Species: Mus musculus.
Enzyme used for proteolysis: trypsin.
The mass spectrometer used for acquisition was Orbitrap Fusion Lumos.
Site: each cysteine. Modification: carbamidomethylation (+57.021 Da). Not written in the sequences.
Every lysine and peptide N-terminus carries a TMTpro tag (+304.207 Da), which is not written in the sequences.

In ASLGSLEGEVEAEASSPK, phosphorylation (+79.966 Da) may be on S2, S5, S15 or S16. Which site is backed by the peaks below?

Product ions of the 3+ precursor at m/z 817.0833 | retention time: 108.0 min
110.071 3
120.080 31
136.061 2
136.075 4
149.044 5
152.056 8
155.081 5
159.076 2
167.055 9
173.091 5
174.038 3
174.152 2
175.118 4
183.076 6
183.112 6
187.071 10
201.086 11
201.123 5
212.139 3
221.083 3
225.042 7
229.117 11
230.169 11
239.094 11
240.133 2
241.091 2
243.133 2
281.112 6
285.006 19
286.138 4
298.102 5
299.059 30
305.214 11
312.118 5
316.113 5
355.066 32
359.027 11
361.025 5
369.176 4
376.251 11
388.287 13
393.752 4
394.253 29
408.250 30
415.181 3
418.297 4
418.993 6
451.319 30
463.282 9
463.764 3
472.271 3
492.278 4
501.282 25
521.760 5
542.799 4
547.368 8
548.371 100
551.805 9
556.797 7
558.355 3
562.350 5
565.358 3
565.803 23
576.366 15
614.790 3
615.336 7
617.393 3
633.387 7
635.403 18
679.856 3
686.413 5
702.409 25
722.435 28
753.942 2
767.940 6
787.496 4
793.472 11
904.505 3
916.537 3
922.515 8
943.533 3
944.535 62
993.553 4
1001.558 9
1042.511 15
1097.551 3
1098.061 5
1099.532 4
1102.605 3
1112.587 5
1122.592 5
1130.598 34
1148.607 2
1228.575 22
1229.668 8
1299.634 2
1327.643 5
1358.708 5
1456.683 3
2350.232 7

ASLGS(ph)LEGEVEAEASSPK, with S5 as the site. Checked against b(2) at 463.282, b(3) at 576.366 and b(4) at 633.387: S5 fits, no fit for S2. y(4) at 722.435, b(7) at 1042.511 and b(9) at 1228.575 can be matched with the modification on S5, but not with it on S15. Agreement with y(3) at 635.403, y(4) at 722.435 and b(9) at 1228.575 is found for S5 but not for S16.

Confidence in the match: almost certain
Peaks accounted for: {"159.076": "int(AS)", "173.091": "int(EA-CO)", "183.076": "int(EA-H2O)", "183.112": "int(SL-H2O)", "187.071": "int(EG)", "201.086": "int(EA)", "201.123": "int(SL)", "229.117": "int(EV)", "243.133": "int(LE)", "286.138": "int(GEV)", "298.102": "int(EGE-H2O)", "305.214": "tag ion", "316.113": "int(EGE)", "376.251": "b(1)", "415.181": "int(EGEV)", "451.319": "y(1)", "463.282": "b(2)", "548.371": "y(2)", "558.355": "b(3)-H2O", "576.366": "b(3)", "617.393": "y(3)-H2O", "633.387": "b(4)", "635.403": "y(3)", "702.409": "b(5)-H3PO4", "722.435": "y(4)", "793.472": "y(5)", "904.505": "y(6)-H2O", "922.515": "y(6)", "944.535": "b(7)-H3PO4", "993.553": "y(7)", "1001.558": "b(8)-H3PO4", "1042.511": "b(7)", "1099.532": "b(8)", "1122.592": "y(8)", "1130.598": "b(9)-H3PO4", "1228.575": "b(9)", "1229.668": "b(10)-H3PO4", "1327.643": "b(10)", "1358.708": "b(11)-H3PO4", "1456.683": "b(11)"}